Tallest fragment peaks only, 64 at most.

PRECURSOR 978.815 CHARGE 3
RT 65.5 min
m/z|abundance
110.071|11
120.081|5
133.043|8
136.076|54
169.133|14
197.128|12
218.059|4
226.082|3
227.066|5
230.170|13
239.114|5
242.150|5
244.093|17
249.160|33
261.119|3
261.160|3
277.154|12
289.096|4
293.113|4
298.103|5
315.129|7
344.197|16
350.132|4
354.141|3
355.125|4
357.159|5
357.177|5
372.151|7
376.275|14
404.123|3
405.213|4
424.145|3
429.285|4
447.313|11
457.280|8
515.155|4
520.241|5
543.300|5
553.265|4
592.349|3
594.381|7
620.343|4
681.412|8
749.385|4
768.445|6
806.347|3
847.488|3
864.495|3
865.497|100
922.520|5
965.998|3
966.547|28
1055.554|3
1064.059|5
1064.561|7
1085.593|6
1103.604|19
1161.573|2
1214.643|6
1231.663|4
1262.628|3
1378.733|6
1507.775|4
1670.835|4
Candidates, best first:
#1 YLQDAGC[+57.0215]PVFLYEFQHTPSSFAK[+229.1629]	0.99
Intensity explained: 90%; Bond coverage: 17 of 22; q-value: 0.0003; Protein's organism: Mus musculus; Neutral mass: 2933.423 Da
Marked peaks:
immonium H: 110.071
immonium F: 120.081
immonium C(cam): 133.043
immonium Y: 136.076
internal PV-CO: 169.133
internal PV: 197.128
internal GC[+57.0215]: 218.059
cleaved tag: 230.170
internal HT: 239.114
internal LQ: 242.150
internal QD: 244.093
a2: 249.160
internal FL: 261.160
b2: 277.154
internal AGC[+57.0215]: 289.096
internal YE: 293.113
internal QDA: 315.129
internal PVF: 344.197
internal C[+57.0215]PV: 357.159
internal LQD: 357.177
internal QDAG: 372.151
y1: 376.275
internal DAGC[+57.0215]: 404.123
b3: 405.213
y2: 447.313
internal PVFL: 457.280
b4: 520.241
y8-H2O++: 543.300
internal FLYE: 553.265
y3: 594.381
internal PVFLY: 620.343
y4: 681.412
internal PVFLYE: 749.385
y5: 768.445
y6-H2O: 847.488
y6: 865.497
y14++: 965.998
y7: 966.547
y16-NH3++: 1055.554
y16++: 1064.059
y16++ isotope: 1064.561
y8-H2O: 1085.593
y8: 1103.604
y9-NH3: 1214.643
y9: 1231.663
y10: 1378.733
y11: 1507.775
y12: 1670.835

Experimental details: The sample was taken from Mus musculus. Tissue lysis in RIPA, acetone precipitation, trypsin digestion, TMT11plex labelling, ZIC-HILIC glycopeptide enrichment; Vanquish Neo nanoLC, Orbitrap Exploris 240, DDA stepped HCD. Enzymatic digestion was performed using trypsin. Note that the data were acquired on Orbitrap Exploris 240 with HCD fragmentation.